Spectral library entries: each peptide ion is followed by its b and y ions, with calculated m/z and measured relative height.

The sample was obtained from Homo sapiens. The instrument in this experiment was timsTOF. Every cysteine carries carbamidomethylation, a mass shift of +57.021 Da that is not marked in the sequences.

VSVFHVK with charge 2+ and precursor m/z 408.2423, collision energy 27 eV
383.240 28 y(3)
530.309 58 y(4)
570.303 12 b(5)
629.377 23 y(5)
716.409 100 y(6)

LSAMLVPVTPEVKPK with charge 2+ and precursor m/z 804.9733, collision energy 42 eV
244.166 18 y(2)
372.261 9 y(3)
403.201 27 b(4)
471.329 12 y(4)
516.285 27 b(5)
615.353 12 b(6)
697.424 14 y(6)
712.406 25 b(7)
798.472 14 y(7)
897.540 17 y(8)
994.593 100 y(9)
1093.662 30 y(10)

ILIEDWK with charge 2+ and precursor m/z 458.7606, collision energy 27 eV
227.175 12 b(2)
333.192 18 y(2)
340.259 6 b(3)
448.219 8 y(3)
469.302 4 b(4)
577.262 26 y(4)
584.329 12 b(5)
690.346 100 y(5)
803.430 82 y(6)

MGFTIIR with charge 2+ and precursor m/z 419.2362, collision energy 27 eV
288.203 38 y(2)
336.138 74 b(3)
401.287 61 y(3)
502.335 38 y(4)
550.269 76 b(5)
649.403 47 y(5)
706.425 100 y(6)

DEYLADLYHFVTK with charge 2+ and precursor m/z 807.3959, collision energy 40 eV
245.077 22 b(2)
248.160 38 y(2)
347.229 11 y(3)
408.140 100 b(3)
494.297 29 y(4)
521.224 18 b(4)
592.261 29 b(5)
631.356 19 y(5)
707.288 45 b(6)
794.420 31 y(6)
820.372 16 b(7)
907.504 10 y(7)
983.436 11 b(8)
1022.531 71 y(8)
1093.568 25 y(9)
1120.495 14 b(9)
1206.652 18 y(10)
1366.631 30 b(11)
1369.715 27 y(11)
1467.679 24 b(12)

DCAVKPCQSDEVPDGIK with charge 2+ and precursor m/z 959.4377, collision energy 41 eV
276.065 96 b(2)
347.102 79 b(3)
446.170 100 b(4)
529.298 52 y(5)
574.265 69 b(5)
671.318 61 b(6)
757.409 34 y(7)
959.407 87 b(8)
959.468 69 y(9)
1344.610 51 y(12)

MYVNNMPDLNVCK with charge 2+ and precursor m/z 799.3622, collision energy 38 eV
295.111 46 b(2)
307.143 23 y(2)
394.180 38 b(3)
406.212 29 y(3)
508.222 34 b(4)
520.255 11 y(4)
622.265 48 b(5)
633.339 32 y(5)
748.366 13 y(6)
753.306 33 b(6)
845.419 100 y(7)
850.359 14 b(7)
976.459 47 y(8)
1078.470 23 b(9)
1090.502 26 y(9)
1204.545 21 y(10)
1303.613 13 y(11)
1466.677 12 y(12)

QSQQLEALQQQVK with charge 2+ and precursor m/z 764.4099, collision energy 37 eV
344.156 100 b(3)
374.240 96 y(3)
472.215 56 b(4)
502.298 30 y(4)
585.299 43 b(5)
630.357 54 y(5)
714.342 80 b(6)
743.441 69 y(6)
785.379 28 b(7)
814.478 69 y(7)
898.463 46 b(8)
943.521 85 y(8)
1026.521 69 b(9)
1056.605 67 y(9)
1154.580 95 b(10)
1184.663 50 y(10)
1282.639 39 b(11)
1312.722 24 y(11)
1399.754 34 y(12)

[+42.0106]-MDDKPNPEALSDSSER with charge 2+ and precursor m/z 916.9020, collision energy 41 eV
478.226 36 y(4)
532.207 100 b(4)
593.253 63 y(5)
743.303 54 b(6)
793.369 60 y(7)
864.406 55 y(8)
1301.597 38 y(12)

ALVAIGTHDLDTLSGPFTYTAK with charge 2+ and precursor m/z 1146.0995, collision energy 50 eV
319.198 100 y(3)
482.261 72 y(4)
525.340 80 b(6)
583.309 44 y(5)
763.446 25 b(8)
827.430 43 y(7)
878.473 41 b(9)
884.451 25 y(8)
1084.567 38 y(10)
1106.584 57 b(11)
1300.642 18 y(12)
1320.716 30 b(13)

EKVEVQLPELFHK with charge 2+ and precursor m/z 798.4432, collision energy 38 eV
258.145 35 b(2)
284.172 98 y(2)
357.213 68 b(3)
431.240 45 y(3)
486.256 50 b(4)
585.324 23 b(5)
673.367 36 y(5)
713.383 52 b(6)
770.420 25 y(6)
826.467 100 b(7)
883.504 33 y(7)
923.520 84 b(8)
1011.562 30 y(8)
1052.562 53 b(9)
1110.631 15 y(9)
1239.673 39 y(10)
1338.742 22 y(11)

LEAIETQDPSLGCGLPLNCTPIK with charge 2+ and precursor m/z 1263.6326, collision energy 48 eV
427.255 68 b(4)
556.298 75 b(5)
732.371 82 y(6)
785.404 93 b(7)
900.431 66 b(8)
942.508 100 y(8)
1112.613 57 y(10)
1197.600 70 b(11)
1254.621 46 b(12)
1442.749 59 y(13)
1584.757 37 b(15)
1626.834 42 y(15)

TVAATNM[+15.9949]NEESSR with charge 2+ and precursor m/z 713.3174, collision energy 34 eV
262.151 60 y(2)
272.160 48 b(3)
343.198 59 b(4)
478.226 56 y(4)
607.268 40 y(5)
705.324 95 b(7)
721.311 52 y(6)
868.346 62 y(7)
982.389 100 y(8)
1077.452 32 b(10)
1083.437 29 y(9)
1154.474 66 y(10)
1225.511 42 y(11)

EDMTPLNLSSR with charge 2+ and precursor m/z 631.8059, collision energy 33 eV
245.077 100 b(2)
349.183 25 y(3)
462.267 51 y(4)
477.165 89 b(4)
576.310 39 y(5)
687.302 67 b(6)
689.394 26 y(6)
786.447 83 y(7)
887.495 33 y(8)
1018.535 53 y(9)